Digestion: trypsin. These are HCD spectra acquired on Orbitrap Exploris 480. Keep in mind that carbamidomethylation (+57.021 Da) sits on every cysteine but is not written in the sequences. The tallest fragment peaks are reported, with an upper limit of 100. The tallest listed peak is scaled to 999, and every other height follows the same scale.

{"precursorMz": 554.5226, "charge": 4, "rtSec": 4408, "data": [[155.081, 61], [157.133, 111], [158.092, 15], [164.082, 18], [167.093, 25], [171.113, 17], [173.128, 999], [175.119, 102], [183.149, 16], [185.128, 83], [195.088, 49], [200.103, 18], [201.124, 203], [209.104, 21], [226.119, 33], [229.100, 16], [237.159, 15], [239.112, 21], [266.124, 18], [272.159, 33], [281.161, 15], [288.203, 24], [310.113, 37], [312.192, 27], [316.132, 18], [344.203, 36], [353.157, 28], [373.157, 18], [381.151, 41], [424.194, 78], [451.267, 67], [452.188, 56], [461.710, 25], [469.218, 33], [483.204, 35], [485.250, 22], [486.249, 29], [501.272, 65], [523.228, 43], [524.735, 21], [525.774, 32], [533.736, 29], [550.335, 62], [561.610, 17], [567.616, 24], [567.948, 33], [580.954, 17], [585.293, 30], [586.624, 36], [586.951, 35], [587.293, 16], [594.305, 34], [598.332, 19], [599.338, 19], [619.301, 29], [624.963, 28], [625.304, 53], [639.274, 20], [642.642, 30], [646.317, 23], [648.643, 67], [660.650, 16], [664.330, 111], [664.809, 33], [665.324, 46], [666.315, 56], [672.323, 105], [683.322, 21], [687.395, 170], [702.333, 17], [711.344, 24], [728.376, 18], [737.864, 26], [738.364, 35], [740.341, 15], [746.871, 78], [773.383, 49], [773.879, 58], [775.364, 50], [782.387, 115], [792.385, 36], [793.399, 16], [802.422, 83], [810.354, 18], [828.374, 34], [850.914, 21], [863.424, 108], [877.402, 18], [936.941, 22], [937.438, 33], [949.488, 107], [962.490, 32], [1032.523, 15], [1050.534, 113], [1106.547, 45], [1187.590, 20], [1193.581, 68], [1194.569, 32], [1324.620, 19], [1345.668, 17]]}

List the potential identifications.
{"SLAADGHAFGTHTFDHVYLR": "very high"}

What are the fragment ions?
175.12 → y1+
288.20 → y2+
451.27 → y3+
550.34 → y4+
687.40 → y5+
344.20 → y5++
802.42 → y6+
949.49 → y7+
1050.53 → y8+
525.77 → y8++
1187.59 → y9+
594.31 → y9++
1345.67 → y11+
746.87 → y12++
782.39 → y13++
850.91 → y14++
567.62 → y14+++
586.62 → y15+++
936.94 → y16++
624.96 → y16+++
648.64 → y17+++
672.32 → y18+++
201.12 → b2+
272.16 → b3+
158.09 → y1-NH3+
1032.52 → y8-H2O+
585.29 → y9-H2O++
664.33 → y11-H2O++
737.86 → y12-H2O++
738.36 → y12-NH3++
773.38 → y13-H2O++
773.88 → y13-NH3++
173.13 → a2+
157.13 → internal-LA-CO
167.09 → internal-GH-CO
185.13 → internal-LA
195.09 → internal-GH
209.10 → internal-HA
239.11 → internal-TH
266.12 → internal-GHA
310.11 → internal-DGH
381.15 → internal-ADGH
567.95 → y14+++ isotope
937.44 → y16++ isotope

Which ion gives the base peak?
m/z 173.128 is a2+: the first 2 residues (SL), charge 1+, minus CO.